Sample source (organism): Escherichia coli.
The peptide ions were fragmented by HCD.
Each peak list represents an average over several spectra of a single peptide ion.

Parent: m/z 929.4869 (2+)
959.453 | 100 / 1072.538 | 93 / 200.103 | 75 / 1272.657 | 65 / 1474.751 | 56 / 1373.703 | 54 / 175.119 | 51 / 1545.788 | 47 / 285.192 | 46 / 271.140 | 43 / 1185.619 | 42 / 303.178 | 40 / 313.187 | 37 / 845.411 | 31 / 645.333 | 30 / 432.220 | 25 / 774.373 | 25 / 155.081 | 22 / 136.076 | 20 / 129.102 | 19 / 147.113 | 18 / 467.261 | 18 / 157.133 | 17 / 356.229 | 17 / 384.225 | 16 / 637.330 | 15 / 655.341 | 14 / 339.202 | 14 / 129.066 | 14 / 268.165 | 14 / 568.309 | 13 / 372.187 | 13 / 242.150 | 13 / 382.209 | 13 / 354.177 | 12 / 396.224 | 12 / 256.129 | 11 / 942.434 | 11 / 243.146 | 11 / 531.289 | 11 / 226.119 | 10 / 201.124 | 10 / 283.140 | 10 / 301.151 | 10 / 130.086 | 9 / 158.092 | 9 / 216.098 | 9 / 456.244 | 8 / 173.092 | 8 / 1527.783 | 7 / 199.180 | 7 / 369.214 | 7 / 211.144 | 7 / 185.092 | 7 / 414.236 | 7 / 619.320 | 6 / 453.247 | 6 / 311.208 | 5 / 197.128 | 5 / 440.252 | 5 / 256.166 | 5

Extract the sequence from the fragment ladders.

Precursor m/z 929.4869, charge 2+, neutral mass 1856.959 Da.

y fragments, read from the C-terminus, starting with one water and one proton (19.018):
y1 175.119: +156.101 = R
y2 303.178: +128.059 = Q
y3 432.220: +129.042 = E
y4 531.289: +99.069 = V
y5 645.333: +114.044 = N
y6 774.373: +129.040 = E
y7 845.411: +71.038 = A
y8 959.453: +114.042 = N
y9 1072.538: +113.085 = L/I
y10 1185.619: +113.081 = L/I
y11 1272.657: +87.038 = S
y12 1373.703: +101.046 = T
y13 1474.751: +101.048 = T
y14 1545.788: +71.037 = A
Last y ion to MH+: 312.18 = a gap that this step does not resolve

b ladder as read from the N-terminus, with a proton (1.007) as the base:
b ion 129.066: +128.059 = a gap that may be Q, or A + G (this step gives no order)
b ion 200.103: +71.037 = A
b ion 313.187: +113.084 = L/I
b ion 384.225: +71.038 = A

Together the steps give <gap 128.059>ALATTSLLNAENVEQR, with each open stretch written as its mass. L = Leu or Ile.

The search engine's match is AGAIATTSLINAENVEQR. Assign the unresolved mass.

AG accounts for the 128.059 gap (calc. 128.059).
The whole peptide comes to 1856.959 Da, against 1856.959 measured.

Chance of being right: 99%
Assignments:
y1	175.12
y2	303.18
y3	432.22
y4	531.29
y5	645.33
y6	774.37
y7	845.41
y8	959.45
y9	1072.54
y10	1185.62
y11	1272.66
y12	1373.70
y13	1474.75
y14	1545.79
b2	129.07
b3	200.10
b4	313.19
b5	384.23
y1-NH3	158.09
y8-NH3	942.43
y14-H2O	1527.78
b6-H2O	467.26
b7-H2O	568.31
b8-H2O	655.34
a4	285.19
a5	356.23
int. AT-H2O	155.08
int. AT	173.09
int. SL	201.12
int. GAI	242.15
int. AIA	256.17